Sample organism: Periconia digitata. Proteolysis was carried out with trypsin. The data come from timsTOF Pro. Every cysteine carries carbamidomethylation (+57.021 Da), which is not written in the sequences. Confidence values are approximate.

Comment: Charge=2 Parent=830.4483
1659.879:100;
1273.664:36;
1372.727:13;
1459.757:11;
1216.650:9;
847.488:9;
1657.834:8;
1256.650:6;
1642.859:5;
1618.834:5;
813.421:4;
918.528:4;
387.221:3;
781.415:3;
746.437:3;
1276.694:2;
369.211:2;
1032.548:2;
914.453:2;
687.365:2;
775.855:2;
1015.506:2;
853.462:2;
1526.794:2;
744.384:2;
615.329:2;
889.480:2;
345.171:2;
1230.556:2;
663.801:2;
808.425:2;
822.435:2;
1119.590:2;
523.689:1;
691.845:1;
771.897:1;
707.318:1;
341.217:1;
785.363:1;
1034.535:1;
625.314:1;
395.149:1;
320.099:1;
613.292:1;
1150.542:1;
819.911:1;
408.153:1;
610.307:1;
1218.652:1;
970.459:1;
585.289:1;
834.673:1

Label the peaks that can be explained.
  1659.879 precursor
  1273.664 y14
  1372.727 y15
  1459.757 y16
  1216.650 y13
  847.488 y9
  1256.650 y14-NH3
  813.421 b9
  918.528 y10
  387.221 b4
  746.437 y8
  369.211 b4-H2O
  1032.548 y11
  914.453 b10
  1119.590 y12
  771.897 y17-H2O^2+
  610.307 b7-H2O

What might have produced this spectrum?
VTSVGPSNATGSIASALK, secure

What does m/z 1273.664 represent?
Assignment for m/z 1273.664: y14, i.e. the last 14 residues (GPSNATGSIASALK), charge 1+.

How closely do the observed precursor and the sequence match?
The calculated m/z comes out at 830.4492, for an error of -1.1 ppm.